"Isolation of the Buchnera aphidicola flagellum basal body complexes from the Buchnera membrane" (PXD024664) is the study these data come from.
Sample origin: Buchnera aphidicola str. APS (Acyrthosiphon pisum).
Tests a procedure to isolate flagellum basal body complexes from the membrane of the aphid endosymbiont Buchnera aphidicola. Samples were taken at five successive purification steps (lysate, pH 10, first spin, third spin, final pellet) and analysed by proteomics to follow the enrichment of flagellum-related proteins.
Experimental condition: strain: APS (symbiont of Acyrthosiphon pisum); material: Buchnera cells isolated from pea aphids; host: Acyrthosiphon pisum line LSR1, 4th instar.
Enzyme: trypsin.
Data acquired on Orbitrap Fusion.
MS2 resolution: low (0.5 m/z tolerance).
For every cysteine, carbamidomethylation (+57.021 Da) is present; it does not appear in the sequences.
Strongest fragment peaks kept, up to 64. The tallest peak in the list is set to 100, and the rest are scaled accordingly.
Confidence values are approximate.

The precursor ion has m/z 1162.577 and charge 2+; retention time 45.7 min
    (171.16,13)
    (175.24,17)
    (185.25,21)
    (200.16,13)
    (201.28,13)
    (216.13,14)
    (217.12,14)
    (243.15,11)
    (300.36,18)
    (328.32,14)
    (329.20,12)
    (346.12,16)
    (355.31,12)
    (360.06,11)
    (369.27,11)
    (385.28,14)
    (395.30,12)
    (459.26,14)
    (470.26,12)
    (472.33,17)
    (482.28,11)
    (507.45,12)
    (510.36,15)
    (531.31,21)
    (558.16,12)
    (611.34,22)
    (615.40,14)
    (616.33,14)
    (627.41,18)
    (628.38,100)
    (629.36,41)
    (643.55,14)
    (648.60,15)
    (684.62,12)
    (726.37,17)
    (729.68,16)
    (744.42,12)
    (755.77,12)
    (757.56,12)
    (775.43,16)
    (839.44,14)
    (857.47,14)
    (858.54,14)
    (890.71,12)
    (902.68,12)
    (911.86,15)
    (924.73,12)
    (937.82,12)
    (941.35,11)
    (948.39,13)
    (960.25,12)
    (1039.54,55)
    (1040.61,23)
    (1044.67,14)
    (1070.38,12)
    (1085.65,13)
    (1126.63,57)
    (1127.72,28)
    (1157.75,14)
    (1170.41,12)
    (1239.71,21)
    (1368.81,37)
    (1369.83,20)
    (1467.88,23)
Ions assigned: 175.24 y1 | 217.12 b2 | 346.12 b3 | 459.26 b4 | 531.31 y4 | 611.34 b6-H2O or y5-NH3 | 628.38 y5 | 726.37 b7-H2O | 744.42 b7 | 757.56 y6 | 839.44 b8-H2O | 857.47 b8 | 1039.54 y9 | 1040.61 y9 13C | 1085.65 b10 | 1126.63 y10 | 1127.72 y10 13C | 1239.71 y11 | 1368.81 y12 | 1369.83 y12 13C | 1467.88 y13
Proposed sequence: SEELGLDLVEISPNAEPPVCR
Match confidence: almost certain, 99%
Formula: C99H162N26O36S
Bonds covered: 13 of 20
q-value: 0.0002
Source protein: Translation initiation factor IF-3 (infC, P57226)
Precursor neutral mass: 2323.139 Da
Residues the ladder does not order: S1-E2, G5-D7, P13-A15, P18-C20